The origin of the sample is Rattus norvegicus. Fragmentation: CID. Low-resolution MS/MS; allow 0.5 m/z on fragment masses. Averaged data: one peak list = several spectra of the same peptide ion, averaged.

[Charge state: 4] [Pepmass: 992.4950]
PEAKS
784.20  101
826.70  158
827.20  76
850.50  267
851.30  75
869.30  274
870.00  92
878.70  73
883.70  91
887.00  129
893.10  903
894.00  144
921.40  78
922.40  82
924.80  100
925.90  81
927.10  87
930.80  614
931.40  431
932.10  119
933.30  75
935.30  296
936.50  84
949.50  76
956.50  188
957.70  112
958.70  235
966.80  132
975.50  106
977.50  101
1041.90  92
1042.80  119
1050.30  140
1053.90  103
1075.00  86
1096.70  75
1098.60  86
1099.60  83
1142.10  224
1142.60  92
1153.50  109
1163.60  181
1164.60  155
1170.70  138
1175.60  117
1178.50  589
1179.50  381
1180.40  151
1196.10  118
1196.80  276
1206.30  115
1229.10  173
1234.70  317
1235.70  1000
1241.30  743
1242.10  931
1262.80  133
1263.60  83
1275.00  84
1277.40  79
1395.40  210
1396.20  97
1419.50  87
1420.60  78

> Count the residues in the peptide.
It has 36 residues.

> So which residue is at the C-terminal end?
The residue is lysine (K).

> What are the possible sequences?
{"HKDVAEEISNYRPTIDTLHEQAGALPQAHAESPDVK": "firm, 99%"}

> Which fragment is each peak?
893.10 (b24+++); 1241.30 (b34+++); 930.80 (b25+++); 1178.50 (y11); 1179.50 (y11 13C); 1234.70 (y34+++); 1395.40 (b25++); 1050.30 (y20++); 922.40 (b8); 1277.40 (y35+++); 1096.70 (y30+++)

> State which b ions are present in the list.
b8, b24, b25 and b34.

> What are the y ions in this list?
y11, y20, y30, y34 and y35.